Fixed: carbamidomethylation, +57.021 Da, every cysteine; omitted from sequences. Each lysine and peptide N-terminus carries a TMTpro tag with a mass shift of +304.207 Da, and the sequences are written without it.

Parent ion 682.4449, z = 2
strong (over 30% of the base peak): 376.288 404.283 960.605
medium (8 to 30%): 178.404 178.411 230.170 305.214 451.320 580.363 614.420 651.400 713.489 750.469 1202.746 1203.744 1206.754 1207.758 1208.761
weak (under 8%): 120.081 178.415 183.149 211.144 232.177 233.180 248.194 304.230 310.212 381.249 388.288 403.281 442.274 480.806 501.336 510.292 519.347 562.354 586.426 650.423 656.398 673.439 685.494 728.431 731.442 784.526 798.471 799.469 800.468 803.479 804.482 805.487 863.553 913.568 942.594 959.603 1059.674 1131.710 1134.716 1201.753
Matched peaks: 183.149 -> int. PL-CO; 211.144 -> int. PL; 305.214 -> tag ion; 310.212 -> int. PLV; 376.288 -> a1; 381.249 -> int. PLVA; 404.283 -> b1; 451.320 -> y1; 480.806 -> y6²⁺; 501.336 -> b2; 510.292 -> int. PLVAE; 562.354 -> y2-H2O; 580.363 -> y2; 586.426 -> a3; 614.420 -> b3; 651.400 -> y3; 673.439 -> precursor-H2O²⁺; 685.494 -> a4; 713.489 -> b4; 750.469 -> y4; 784.526 -> b5; 863.553 -> y5; 913.568 -> b6; 942.594 -> y6-H2O; 960.605 -> y6
Peptide candidates:
1. VPLVAEK 99%
PTMs: only the fixed ones; Chemical formula: C51[13C]14H112N10[15N]4O16; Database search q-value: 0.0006; Protein: Glycine--tRNA ligase (GARS1, P41250); Residues: 478-484; Taxon: Homo sapiens; Order not shown by the fragments: none

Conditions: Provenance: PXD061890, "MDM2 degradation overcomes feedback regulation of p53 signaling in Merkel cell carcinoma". Species of origin: Homo sapiens. Proteolysis was carried out with trypsin. Run on Orbitrap Fusion Lumos, fragmented with HCD.